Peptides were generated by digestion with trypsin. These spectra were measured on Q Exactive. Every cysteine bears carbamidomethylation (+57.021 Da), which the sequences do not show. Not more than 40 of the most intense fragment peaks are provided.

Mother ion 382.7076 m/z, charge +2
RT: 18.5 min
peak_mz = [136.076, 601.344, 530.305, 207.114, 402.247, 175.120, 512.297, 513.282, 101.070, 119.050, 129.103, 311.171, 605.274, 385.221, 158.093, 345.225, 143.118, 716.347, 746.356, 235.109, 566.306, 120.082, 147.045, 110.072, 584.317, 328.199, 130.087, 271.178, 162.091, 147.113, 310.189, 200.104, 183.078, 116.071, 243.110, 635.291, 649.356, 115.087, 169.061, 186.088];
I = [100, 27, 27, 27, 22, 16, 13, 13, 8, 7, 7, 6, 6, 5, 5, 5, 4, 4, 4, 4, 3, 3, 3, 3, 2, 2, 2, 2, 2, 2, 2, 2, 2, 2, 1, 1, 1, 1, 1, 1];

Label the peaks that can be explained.
101.070 = imm(Q) | 136.076 = imm(Y) | 158.093 = y1-NH3+ | 175.120 = y1+ | 186.088 = int. QG | 200.104 = int. AQ | 207.114 = a2+ | 235.109 = b2+ | 243.110 = int. QGG | 271.178 = y2-NH3+ | 328.199 = y3-NH3+ | 345.225 = y3+ | 385.221 = y4-NH3+ | 402.247 = y4+ | 513.282 = y5-NH3+ | 530.305 = y5+ | 584.317 = y6-NH3+ | 601.344 = y6+

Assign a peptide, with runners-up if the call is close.
YAQGGIR 0.99

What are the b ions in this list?
b2.